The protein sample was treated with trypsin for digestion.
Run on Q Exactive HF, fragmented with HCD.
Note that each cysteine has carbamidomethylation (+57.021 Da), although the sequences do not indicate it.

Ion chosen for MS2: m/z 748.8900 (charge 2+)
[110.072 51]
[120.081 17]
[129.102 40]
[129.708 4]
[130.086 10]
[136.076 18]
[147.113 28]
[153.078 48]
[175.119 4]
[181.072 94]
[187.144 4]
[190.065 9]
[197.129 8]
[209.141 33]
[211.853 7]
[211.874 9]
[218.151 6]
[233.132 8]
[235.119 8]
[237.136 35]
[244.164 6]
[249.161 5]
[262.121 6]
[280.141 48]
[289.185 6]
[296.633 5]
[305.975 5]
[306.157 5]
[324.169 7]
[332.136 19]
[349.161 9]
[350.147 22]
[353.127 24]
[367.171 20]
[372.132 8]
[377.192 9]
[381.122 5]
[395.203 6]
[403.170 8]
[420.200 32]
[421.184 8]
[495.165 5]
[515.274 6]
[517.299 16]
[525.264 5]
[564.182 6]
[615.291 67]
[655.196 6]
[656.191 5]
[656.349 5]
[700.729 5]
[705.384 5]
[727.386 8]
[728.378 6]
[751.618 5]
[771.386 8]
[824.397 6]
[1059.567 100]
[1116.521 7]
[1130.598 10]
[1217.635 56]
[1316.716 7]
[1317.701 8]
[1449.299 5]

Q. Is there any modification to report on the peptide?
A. Yes (carbamylation on the N-terminus).

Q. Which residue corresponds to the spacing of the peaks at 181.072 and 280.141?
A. Taking the difference yields 99.069, in agreement with valine (V), residue mass 99.068.

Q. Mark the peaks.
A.
ion	m/z
y1 +K	147.113
y2 +A	218.151
y3 +A	289.185
y5 +LD	517.299
y11	1059.567
y12 +A	1130.598
y13 +S	1217.635
y14 +V	1316.716
b1 +(carb)-H	181.072
b2 +V	280.141
b3 +S	367.171
y1-18	129.102
y1-17	130.086
b3-18	349.161
b4-18	420.200
a1	153.078
Imm-H	110.072

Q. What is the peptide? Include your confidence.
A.
1) (carb)-HVSAPSGTSILDAAK	0.90

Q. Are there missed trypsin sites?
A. No, none.

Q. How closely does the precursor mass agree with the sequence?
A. The deviation from the calculated m/z of 748.8888 is +1.6 ppm.